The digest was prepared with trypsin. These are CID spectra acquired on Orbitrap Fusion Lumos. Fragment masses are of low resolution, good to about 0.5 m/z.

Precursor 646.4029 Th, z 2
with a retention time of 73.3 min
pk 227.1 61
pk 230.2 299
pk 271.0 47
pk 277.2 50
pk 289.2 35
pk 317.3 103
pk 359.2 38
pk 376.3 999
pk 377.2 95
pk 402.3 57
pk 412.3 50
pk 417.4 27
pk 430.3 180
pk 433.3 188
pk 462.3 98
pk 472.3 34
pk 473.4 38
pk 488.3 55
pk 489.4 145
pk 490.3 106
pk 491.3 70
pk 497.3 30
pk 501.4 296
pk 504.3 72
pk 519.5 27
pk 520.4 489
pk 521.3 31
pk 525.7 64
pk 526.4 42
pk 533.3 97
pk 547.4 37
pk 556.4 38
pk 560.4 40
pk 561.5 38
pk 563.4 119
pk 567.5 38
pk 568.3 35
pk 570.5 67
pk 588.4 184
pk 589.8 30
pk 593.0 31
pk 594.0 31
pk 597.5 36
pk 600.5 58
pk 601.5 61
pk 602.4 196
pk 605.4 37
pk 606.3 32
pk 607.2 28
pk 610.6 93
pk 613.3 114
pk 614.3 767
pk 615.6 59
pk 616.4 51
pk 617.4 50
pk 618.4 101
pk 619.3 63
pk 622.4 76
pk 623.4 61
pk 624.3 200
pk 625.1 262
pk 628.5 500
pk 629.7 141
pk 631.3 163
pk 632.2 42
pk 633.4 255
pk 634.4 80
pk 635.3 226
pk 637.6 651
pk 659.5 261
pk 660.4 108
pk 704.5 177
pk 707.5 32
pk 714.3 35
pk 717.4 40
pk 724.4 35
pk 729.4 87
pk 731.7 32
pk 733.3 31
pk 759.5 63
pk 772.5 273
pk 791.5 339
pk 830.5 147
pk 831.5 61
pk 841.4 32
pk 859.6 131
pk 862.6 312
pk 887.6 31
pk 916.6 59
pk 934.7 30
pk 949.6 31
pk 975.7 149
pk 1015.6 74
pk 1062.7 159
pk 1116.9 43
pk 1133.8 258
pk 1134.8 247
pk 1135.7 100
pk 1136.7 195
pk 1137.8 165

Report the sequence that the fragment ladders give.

Precursor m/z = 646.4029, charge = 2+, neutral mass = 1290.791 Da.

The y series goes from the C-terminus, and its starting value is water plus a proton (19.018):
y1 376.3: +357.3 = K(+229.16)
y2 433.3: +57.0 = G
y3 520.4: +87.1 = S
y4 633.4: +113.0 = L/I
y5 704.5: +71.1 = A
y6 791.5: +87.0 = S
y7 862.6: +71.1 = A
y8 975.7: +113.1 = L/I
From the final y ion to the whole peptide (MH+): 316.1 = S with the terminal +229.16

Starting from a proton (1.007), the b series reads from the N-terminus:
b1 317.3: +316.3 = S with the terminal +229.16
b2 430.3: +113.0 = L/I
b3 501.4: +71.1 = A
b4 588.4: +87.0 = S
b5 659.5: +71.1 = A
b6 772.5: +113.0 = L/I
b7 859.6: +87.1 = S
b8 916.6: +57.0 = G
Final b -> MH+ less water: 357.2 = K(+229.16)

Peptide: (tmt)-SLASAISGK(tmt) | calculated mass: 1290.791 Da. The steps do not tell L from I, so the letters chosen there are not shown by the ladders.

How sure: 99%
Peak labels:
| m/z | ion |
|---|---|
| 289.2 | a1 |
| 317.3 | b1 |
| 359.2 | y1-17 |
| 376.3 | y1 |
| 377.2 | y1 M+1 |
| 402.3 | a2 |
| 412.3 | b2-18 |
| 430.3 | b2 |
| 433.3 | y2 |
| 473.4 | a3 |
| 501.4 | b3 |
| 520.4 | y3 |
| 521.3 | y3 M+1 |
| 560.4 | a4 |
| 588.4 | b4 |
| 633.4 | y4 |
| 634.4 | y4 M+1 |
| 637.6 | parent-18^2 |
| 659.5 | b5 |
| 660.4 | b5 M+1 |
| 704.5 | y5 |
| 772.5 | b6 |
| 791.5 | y6 |
| 841.4 | b7-18 |
| 859.6 | b7 |
| 862.6 | y7 |
| 916.6 | b8 |
| 975.7 | y8 |